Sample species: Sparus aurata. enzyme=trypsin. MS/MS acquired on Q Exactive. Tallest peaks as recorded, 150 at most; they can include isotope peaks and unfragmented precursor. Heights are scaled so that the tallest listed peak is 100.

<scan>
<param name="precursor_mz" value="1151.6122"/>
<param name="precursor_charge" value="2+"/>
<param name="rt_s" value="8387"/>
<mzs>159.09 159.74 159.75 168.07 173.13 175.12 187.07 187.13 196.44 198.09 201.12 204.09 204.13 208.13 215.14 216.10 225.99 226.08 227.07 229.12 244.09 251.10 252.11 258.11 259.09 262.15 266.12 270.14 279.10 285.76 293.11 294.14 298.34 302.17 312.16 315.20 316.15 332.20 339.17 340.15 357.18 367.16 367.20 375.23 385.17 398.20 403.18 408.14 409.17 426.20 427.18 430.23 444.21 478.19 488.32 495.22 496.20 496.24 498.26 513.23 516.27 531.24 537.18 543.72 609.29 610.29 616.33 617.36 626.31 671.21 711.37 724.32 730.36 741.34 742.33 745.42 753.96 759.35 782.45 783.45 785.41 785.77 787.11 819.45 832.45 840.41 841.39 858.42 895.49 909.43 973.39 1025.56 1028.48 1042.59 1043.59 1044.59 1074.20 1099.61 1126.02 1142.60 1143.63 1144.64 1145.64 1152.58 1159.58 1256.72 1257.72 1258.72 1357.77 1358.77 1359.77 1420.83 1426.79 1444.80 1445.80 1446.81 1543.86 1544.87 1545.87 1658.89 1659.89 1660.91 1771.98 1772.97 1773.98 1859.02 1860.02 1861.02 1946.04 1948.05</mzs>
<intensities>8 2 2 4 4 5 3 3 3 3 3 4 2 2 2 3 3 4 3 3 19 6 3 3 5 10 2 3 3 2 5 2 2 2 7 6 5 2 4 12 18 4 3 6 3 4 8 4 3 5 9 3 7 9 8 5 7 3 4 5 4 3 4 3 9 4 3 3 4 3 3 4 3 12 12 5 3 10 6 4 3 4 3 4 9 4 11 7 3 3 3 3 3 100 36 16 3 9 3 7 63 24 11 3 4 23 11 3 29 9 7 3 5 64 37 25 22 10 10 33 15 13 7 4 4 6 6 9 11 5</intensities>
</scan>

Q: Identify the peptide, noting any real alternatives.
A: QDLSSLDVSTLTPLSQEIISR (confidence 99%)

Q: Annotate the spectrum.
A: [(173.13, "int(LS-CO)"), (175.12, "y1"), (201.12, "int(LS)"), (215.14, "int(TL)"), (216.10, "a2"), (226.08, "b2-H2O"), (227.07, "b2-NH3"), (229.12, "int(DL)"), (244.09, "b2"), (258.11, "int(QE)"), (262.15, "y2"), (302.17, "int(STL)"), (316.15, "int(DLS)"), (339.17, "b3-H2O"), (340.15, "b3-NH3"), (357.18, "b3"), (375.23, "y3"), (403.18, "int(DLSS)"), (426.20, "b4-H2O"), (427.18, "b4-NH3"), (444.21, "b4"), (488.32, "y4"), (513.23, "b5-H2O"), (531.24, "b5"), (617.36, "y5"), (626.31, "b6-H2O"), (741.34, "b7-H2O"), (742.33, "b7-NH3"), (745.42, "y6"), (759.35, "b7"), (832.45, "y7"), (840.41, "b8-H2O"), (841.39, "b8-NH3"), (858.42, "b8"), (1025.56, "y9-NH3"), (1028.48, "b10-H2O"), (1042.59, "y9"), (1043.59, "y9 isotope"), (1044.59, "y9 2nd isotope"), (1142.60, "prec-H2O++"), (1143.63, "y10"), (1144.64, "y10 isotope"), (1145.64, "y10 2nd isotope"), (1159.58, "b11"), (1256.72, "y11"), (1257.72, "y11 isotope"), (1258.72, "y11 2nd isotope"), (1357.77, "y12"), (1358.77, "y12 isotope"), (1359.77, "y12 2nd isotope"), (1426.79, "y13-H2O"), (1444.80, "y13"), (1445.80, "y13 isotope"), (1446.81, "y13 2nd isotope"), (1543.86, "y14"), (1544.87, "y14 isotope"), (1545.87, "y14 2nd isotope"), (1658.89, "y15"), (1659.89, "y15 isotope"), (1771.98, "y16"), (1772.97, "y16 isotope"), (1773.98, "y16 2nd isotope"), (1859.02, "y17"), (1860.02, "y17 isotope"), (1861.02, "y17 2nd isotope"), (1946.04, "y18")]

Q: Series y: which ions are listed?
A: y1, y2, y3, y4, y5, y6, y7, y9, y10, y11, y12, y13, y14, y15, y16, y17 and y18.

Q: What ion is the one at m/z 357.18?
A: The peak at m/z 357.18 is assigned to b3, which represents the first 3 residues (QDL), charge 1+.

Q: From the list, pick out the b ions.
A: b2, b3, b4, b5, b7, b8 and b11.

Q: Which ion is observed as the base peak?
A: The ion at m/z 1042.59 is y9, corresponding to the last 9 residues (PLSQEIISR), charge 1+.